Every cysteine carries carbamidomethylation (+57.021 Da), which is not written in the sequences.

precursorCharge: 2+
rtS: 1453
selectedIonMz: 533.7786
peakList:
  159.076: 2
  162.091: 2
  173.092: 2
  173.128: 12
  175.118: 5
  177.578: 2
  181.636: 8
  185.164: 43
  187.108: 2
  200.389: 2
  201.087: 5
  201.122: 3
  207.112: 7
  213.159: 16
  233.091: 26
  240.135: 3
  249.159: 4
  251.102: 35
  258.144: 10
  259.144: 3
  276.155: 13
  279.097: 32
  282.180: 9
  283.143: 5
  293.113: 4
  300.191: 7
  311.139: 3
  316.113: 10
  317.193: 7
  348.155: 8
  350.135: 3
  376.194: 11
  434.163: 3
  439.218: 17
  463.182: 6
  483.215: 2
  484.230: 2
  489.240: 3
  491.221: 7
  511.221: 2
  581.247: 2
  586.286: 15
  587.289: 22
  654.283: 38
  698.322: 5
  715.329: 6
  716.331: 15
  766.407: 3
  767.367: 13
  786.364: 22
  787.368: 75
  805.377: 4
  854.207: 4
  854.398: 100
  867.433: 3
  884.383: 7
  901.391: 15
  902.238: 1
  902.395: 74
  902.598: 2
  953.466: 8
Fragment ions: 175.118 (y1 +R), 376.194 (y3 +SN), 491.221 (y4 +D), 654.283 (y5 +Y), 767.367 (y6 +I), 854.398 (y7 +S), 953.466 (y8 +V), 213.159 (b2 +LV), 300.191 (b3 +S), 282.180 (b3-H2O), 185.164 (a2)
First choice: LVSIYDSNR
How sure: secure
Modifications: none; Chemical formula: C46H75N13O16; Mass error: -2.6 ppm; Backbone bonds with an ion: 7 of 8; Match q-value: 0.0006; Precursor neutral mass: 1065.543 Da
Likely also present: YDAEFYEK/2 at m/z 532.73, with 276.155 (y2), 279.097 (b2), 350.135 (b3), 439.218 (y3), 586.286 (y4), 715.329 (y5), 786.364 (y6), 901.391 (y7)

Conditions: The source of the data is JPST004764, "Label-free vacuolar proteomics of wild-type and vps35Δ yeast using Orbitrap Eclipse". Sample origin: Saccharomyces cerevisiae. Experimental condition: strain: BY4741; material: isolated vacuoles; genotype: wild type; time: stationary phase. Protein digestion was performed with trypsin. Data were collected with HCD fragmentation on Orbitrap Eclipse.